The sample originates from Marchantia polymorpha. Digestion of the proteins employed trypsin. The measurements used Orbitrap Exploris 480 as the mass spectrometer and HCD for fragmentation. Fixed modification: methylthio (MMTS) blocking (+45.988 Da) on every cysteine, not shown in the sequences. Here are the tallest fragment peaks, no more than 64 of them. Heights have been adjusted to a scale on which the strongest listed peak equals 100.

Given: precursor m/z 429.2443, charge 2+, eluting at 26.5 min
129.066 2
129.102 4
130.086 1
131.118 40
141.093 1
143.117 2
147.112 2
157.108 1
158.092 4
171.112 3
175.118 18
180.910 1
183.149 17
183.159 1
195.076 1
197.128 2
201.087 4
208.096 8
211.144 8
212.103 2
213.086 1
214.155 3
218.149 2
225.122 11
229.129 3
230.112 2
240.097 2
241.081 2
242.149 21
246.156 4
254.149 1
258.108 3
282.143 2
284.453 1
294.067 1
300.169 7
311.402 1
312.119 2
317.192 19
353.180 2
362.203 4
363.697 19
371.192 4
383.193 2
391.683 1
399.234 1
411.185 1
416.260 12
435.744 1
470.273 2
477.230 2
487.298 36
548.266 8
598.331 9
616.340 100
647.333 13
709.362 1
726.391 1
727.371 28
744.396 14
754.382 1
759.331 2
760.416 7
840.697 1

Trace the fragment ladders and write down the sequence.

At charge 2+, a precursor m/z of 429.2443 gives a neutral mass of 856.474 Da.

y ladder, starting at 19.018 for water plus a proton, read from the C-terminus:
y1 175.118: +156.100 = R
y2 246.156: +71.038 = A
y3 317.192: +71.036 = A
y4 416.260: +99.068 = V
y5 487.298: +71.038 = A
y6 616.340: +129.042 = E
y7 744.396: +128.056 = Q
Step from the final y ion to the whole peptide (MH+): 113.09 = L/I

Reading from the N-terminal end, the b series starts at a proton (1.007):
b2 242.149: +241.142 = a gap, perhaps L/I + Q
b3 371.192: +129.043 = E

Matched to LQEAVAAR, 856.477 Da calc. The steps do not tell L from I, so the letters chosen there are not shown by the ladders.

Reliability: confident
Fragment matches: y6 at 616.340, y5 at 487.298, y7-NH3 at 727.371, b2 at 242.149, y7-H2O++ at 363.697, y3 at 317.192, y1 at 175.118, y7 at 744.396, y4 at 416.260, b2-NH3 at 225.122, y6-H2O at 598.331, y3-NH3 at 300.169, b3 at 371.192, int(EA) at 201.087, y2 at 246.156, y1-NH3 at 158.092, y2-NH3 at 229.129, int(QE) at 258.108, int(AV) at 171.112, a2 at 214.155, b3-H2O at 353.180, int(QE-H2O) at 240.097, int(QE-CO) at 230.112, y5-NH3 at 470.273, int(AV-CO) at 143.117, y7-H2O at 726.391, y4-NH3 at 399.234, y1-H2O at 157.108